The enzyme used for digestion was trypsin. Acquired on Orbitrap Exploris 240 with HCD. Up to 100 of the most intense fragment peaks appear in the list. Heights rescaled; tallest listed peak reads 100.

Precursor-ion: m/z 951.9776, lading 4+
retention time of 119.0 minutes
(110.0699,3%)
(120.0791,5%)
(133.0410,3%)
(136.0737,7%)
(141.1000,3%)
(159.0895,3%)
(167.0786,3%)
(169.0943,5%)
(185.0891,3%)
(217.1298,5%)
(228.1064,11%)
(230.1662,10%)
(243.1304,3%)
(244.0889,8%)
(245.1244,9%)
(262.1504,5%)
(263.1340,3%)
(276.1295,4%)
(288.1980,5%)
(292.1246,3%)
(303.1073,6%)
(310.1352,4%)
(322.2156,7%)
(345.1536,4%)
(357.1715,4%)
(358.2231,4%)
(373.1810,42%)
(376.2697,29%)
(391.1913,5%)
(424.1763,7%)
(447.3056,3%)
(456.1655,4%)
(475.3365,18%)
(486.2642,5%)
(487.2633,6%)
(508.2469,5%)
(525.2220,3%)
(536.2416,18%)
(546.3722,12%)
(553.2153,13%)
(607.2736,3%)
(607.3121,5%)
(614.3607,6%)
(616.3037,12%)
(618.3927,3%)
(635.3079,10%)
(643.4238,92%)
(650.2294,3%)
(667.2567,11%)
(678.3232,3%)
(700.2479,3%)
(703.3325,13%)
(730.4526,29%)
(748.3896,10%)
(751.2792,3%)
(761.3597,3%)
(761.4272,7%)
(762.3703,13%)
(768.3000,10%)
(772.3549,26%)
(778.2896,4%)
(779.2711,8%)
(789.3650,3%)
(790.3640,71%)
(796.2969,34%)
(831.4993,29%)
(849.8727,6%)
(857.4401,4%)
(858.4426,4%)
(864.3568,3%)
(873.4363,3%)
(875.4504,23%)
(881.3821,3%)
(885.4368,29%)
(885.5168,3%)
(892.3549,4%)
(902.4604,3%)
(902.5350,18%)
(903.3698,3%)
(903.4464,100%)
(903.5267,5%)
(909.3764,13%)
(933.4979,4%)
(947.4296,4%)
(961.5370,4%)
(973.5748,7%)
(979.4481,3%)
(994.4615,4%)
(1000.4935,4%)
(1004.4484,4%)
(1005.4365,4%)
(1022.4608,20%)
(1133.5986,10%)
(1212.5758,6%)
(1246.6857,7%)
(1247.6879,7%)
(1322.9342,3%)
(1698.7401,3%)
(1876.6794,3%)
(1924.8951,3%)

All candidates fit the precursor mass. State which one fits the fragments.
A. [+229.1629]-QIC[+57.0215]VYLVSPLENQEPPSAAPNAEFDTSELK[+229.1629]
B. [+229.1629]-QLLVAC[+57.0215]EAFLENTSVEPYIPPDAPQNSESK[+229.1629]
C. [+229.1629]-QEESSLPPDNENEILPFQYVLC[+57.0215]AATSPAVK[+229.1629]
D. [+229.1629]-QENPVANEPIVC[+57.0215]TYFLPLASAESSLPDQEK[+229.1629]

Best fit: C

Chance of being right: 99%
Explained peaks: 376.2697 -> y1, 475.3365 -> y2, 546.3722 -> y3, 643.4238 -> y4, 322.2156 -> y4^2, 730.4526 -> y5, 831.4993 -> y6, 902.5350 -> y7, 973.5748 -> y8, 1133.5986 -> y9, 1246.6857 -> y10, 358.2231 -> b1, 487.2633 -> b2, 616.3037 -> b3, 703.3325 -> b4, 790.3640 -> b5, 903.4464 -> b6, 1000.4935 -> b7, 1212.5758 -> b9, 1698.7401 -> b13, 1924.8951 -> b15, 885.5168 -> y7-NH3, 772.3549 -> b5-H2O, 885.4368 -> b6-H2O, 762.3703 -> a5, 875.4504 -> a6, 141.1000 -> internal-PA-CO, 167.0786 -> internal-SP-H2O, 169.0943 -> internal-PA, 185.0891 -> internal-SP, 217.1298 -> internal-PF-CO, 243.1304 -> internal-EI, 244.0889 -> internal-NE, 245.1244 -> internal-PF, 263.1340 -> internal-YV, 276.1295 -> internal-FQ, 292.1246 -> internal-QY, 303.1073 -> internal-C[+57.0215]AA, 310.1352 -> internal-PPD, 345.1536 -> internal-LC[+57.0215]A, 357.1715 -> internal-NEI, 373.1810 -> internal-PFQ, 391.1913 -> internal-QYV, 424.1763 -> internal-PPDN, 456.1655 -> internal-PDNE, 486.2642 -> internal-LPFQ, 536.2416 -> internal-PFQY, 553.2153 -> internal-PPDNE, 635.3079 -> internal-PFQYV, 667.2567 -> internal-PPDNEN, 748.3896 -> internal-PFQYVL, 120.0791 -> immonium F, 133.0410 -> immonium C(cam), 136.0737 -> immonium Y, 230.1662 -> intact tag, 1247.6879 -> y10+i